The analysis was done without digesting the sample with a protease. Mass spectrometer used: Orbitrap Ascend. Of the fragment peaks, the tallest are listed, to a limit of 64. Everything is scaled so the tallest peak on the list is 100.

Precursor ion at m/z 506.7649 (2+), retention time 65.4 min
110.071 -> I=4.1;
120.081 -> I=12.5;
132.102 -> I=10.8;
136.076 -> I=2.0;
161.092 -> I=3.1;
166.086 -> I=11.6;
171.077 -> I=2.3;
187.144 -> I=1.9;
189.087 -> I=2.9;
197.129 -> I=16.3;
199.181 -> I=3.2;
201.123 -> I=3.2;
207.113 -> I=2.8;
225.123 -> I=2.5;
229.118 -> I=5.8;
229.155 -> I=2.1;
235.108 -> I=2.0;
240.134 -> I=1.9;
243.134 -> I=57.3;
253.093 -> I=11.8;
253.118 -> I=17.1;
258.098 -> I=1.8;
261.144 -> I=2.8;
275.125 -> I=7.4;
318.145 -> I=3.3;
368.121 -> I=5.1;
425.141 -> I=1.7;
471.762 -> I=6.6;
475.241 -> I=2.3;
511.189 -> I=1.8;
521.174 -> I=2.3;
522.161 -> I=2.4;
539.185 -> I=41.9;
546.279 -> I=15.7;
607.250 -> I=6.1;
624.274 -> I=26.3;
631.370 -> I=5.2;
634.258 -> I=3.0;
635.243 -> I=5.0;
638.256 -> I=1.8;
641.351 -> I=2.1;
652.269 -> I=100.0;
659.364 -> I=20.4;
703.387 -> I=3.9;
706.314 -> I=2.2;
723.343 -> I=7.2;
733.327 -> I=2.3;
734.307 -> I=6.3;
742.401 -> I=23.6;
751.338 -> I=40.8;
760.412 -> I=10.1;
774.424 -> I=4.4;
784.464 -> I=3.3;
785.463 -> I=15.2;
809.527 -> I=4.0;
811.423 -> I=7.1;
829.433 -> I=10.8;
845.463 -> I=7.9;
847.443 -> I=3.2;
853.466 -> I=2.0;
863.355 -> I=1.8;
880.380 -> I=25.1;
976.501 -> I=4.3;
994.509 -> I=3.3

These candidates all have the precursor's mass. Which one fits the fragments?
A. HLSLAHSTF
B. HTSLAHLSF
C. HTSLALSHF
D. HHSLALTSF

D fits best. Tally of matched b and y ions: 3 for A, 5 for B, 3 for C and 8 for D.

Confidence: high, 99%
Fragment annotation: immonium H (110.071); immonium F (120.081); y1 (166.086); b4-H2O²⁺ (229.118); y2-H2O (235.108); y2 (253.118); b2 (275.125); b4 (475.241); b5 (546.279); a6 (631.370); b6-H2O (641.351); b6 (659.364); b7-H2O (742.401); b7 (760.412); b8-H2O (829.433); b8 (847.443)
Likely also present: DHDGNIVEL [z=2] - y1 (132.102); b2 (253.093); y2 (261.144); b3 (368.121); b4 (425.141); b5 (539.185); b6 (652.269); b7 (751.338); b8 (880.380)